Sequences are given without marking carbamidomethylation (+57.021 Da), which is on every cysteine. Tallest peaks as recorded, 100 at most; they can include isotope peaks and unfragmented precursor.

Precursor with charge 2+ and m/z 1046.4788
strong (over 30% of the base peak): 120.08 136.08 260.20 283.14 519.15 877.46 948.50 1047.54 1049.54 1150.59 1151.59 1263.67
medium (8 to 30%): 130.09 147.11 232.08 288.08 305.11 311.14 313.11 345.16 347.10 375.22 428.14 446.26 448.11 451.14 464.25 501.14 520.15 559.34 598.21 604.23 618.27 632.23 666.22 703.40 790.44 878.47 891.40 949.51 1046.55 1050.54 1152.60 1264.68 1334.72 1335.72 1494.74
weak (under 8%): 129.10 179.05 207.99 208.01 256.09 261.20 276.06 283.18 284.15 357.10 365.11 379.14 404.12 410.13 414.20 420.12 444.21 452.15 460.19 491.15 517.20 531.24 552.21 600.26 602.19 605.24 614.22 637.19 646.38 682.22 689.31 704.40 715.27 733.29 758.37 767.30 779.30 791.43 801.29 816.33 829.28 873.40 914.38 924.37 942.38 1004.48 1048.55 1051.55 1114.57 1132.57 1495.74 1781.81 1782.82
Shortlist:
1. FYS(fo)GDCAITTASSGSLADIK, probability 0.85
Modified residues: formylation on S3; Calculated mass: 2090.9467 Da; Error: -1.7 ppm; Backbone bonds with an ion: 15 of 19; Neutral mass: 2090.943 Da; Residues the ladder does not order: F1-Y2, S3-D5
Annotated peaks: 147.11 (y1) | 260.20 (y2) | 375.22 (y3) | 446.26 (y4) | 559.34 (y5) | 646.38 (y6) | 703.40 (y7) | 877.46 (y9) | 948.50 (y10) | 1049.54 (y11) | 1150.59 (y12) | 1263.67 (y13) | 1334.72 (y14) | 1494.74 (y15) | 1781.81 (y18) | 891.40 (y18^2+) | 311.14 (b2) | 598.21 (b5) | 829.28 (b7) | 129.10 (y1-18) | 130.09 (y1-17) | 283.14 (a2) | 801.29 (a7) | 232.08 (internal CA) | 276.06 (internal DC) | 288.08 (internal S(fo)GD) | 345.16 (internal CAI) | 347.10 (internal DCA) | 404.12 (internal GDCA) | 448.11 (internal S(fo)GDC) | 451.14 (internal YS(fo)GD) | 460.19 (internal DCAI) | 120.08 (Imm-F) | 136.08 (Imm-Y) | 261.20 (y2 M+1) | 284.15 (a2 M+1) | 704.40 (y7 M+1) | 878.47 (y9 M+1) | 949.51 (y10 M+1) | 1050.54 (y11 M+1) | 1051.55 (y11 M+2) | 1151.59 (y12 M+1) | 1152.60 (y12 M+2) | 1264.68 (y13 M+1) | 1335.72 (y14 M+1) | 1495.74 (y15 M+1) | 1782.82 (y18 M+1)

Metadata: Digestion enzyme: trypsin. Setup: Q Exactive, HCD.